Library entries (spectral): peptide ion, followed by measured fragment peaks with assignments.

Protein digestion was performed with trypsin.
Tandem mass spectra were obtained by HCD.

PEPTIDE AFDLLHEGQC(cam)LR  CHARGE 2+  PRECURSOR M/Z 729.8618
<peaks>
120.081	999 "Imm-F"
110.072	715 "Imm-H"
175.119	593 "y1"
334.140	518 "b3"
129.102	348
191.118	335 "a2"
127.087	302
633.314	264 "y5"
136.076	260
219.112	232 "b2"
899.415	229 "y7"
762.358	195 "y6"
102.055	183 "Imm-E"
263.101	130 "internal-FD"
101.071	122 "Imm-Q"
267.108	122 "internal-HE"
450.211	113 "y7++"
201.123	112 "internal-DL-CO"
158.092	112 "y1-NH3"
594.334	87
1012.500	81 "y8"
129.066	80
199.071	79
130.086	77
226.117	75
147.112	75
112.087	75 "Imm-R-NH3"
116.071	73
251.150	70 "internal-LH"
229.118	69 "internal-DL"
199.180	67
328.114	64
243.134	64
115.087	63
103.054	62
742.400	62
239.114	61 "internal-HE-CO"
212.103	61
741.399	60
266.124	59
215.139	59
226.082	58
185.128	58
259.140	55
346.122	55
528.287	54
784.401	54
240.134	52
183.149	51
249.098	50 "internal-HE-H2O"
288.202	49 "y2"
233.128	48
240.098	48
133.043	46 "Imm-C(cam)"
637.336	46
429.188	46
258.107	46
172.072	45
213.087	44
186.087	43 "internal-GQ"
183.113	43
181.061	43
887.451	42
274.120	42 "internal-C(cam)L"
</peaks>
Reliability: 99%

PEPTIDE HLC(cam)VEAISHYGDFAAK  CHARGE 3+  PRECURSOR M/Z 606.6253
<peaks>
129.102	999 "y1-H2O"
136.076	961 "Imm-Y"
244.129	785
173.129	764
223.155	697 "a2"
143.118	615
233.165	598
147.113	548 "y1"
251.150	532 "b2"
600.335	516
175.119	513
130.086	475 "y1-NH3"
127.087	425
171.113	349
147.076	345
204.135	339
319.161	326
201.123	320 "y2-NH3"
232.112	307
169.097	285
950.432	268
302.162	257
186.124	252
178.134	246
218.150	230 "y2"
261.159	228
397.208	223
228.134	211
225.099	208
311.172	205
713.420	202
183.113	199
201.098	199
249.159	196
141.102	186
244.093	178
710.327	176 "b6"
235.119	172
821.388	170
187.144	169
639.290	165 "b5"
200.139	164 "y2-H2O"
436.255	159 "y4"
227.102	157
212.102	155
282.181	155
229.133	153
771.369	151 "y7"
936.452	149
815.439	147
432.247	144
130.050	142
309.157	142
183.148	141
389.148	139 "internal-C(cam)VE"
823.408	138 "b7"
215.139	135
391.160	135 "internal-GDFA"
691.812	133 "b12++"
310.177	133
510.244	131 "b4"
328.196	131
158.093	131
460.184	125 "internal-C(cam)VEA"
</peaks>
Reliability: 99%